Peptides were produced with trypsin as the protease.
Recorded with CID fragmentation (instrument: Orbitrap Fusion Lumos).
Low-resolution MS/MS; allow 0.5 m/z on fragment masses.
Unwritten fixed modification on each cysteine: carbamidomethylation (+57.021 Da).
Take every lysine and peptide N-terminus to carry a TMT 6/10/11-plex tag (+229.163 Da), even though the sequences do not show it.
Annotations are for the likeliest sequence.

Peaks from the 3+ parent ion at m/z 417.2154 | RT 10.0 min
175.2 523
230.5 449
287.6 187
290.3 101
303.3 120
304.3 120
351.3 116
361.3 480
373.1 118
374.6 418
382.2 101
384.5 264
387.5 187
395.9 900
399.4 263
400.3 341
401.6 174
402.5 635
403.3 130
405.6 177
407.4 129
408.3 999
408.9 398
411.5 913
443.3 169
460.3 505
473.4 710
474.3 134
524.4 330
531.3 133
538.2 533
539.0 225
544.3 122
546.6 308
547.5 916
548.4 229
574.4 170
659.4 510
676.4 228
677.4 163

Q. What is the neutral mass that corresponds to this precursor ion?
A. Applying (m/z − 1.00728) × 3 yields 1248.624 Da.

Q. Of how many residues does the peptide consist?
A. A total of 8 residues.

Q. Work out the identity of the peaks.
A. 175.2 = y1 | 303.3 = a1 | 395.9 = y6²⁺ or b5²⁺ | 411.5 = precursor-H2O³⁺ | 443.3 = y3-NH3 or b2-NH3 | 460.3 = y3 or b2 | 538.2 = b7²⁺ | 574.4 = b3 | 676.4 = y5

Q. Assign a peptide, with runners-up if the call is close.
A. TENSERER
Estimated probability: 99%

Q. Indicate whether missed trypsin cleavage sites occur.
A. No cut occurred after R6, so the count is 1.

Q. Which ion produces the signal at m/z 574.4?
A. The identity of the m/z 574.4 peak is b3: the first 3 residues (TEN), charge 1+.

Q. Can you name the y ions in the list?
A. y1 and y5.

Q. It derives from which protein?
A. Ras GTPase-activating-like protein IQGAP1 (IQGAP1, P46940), residues 277 to 284.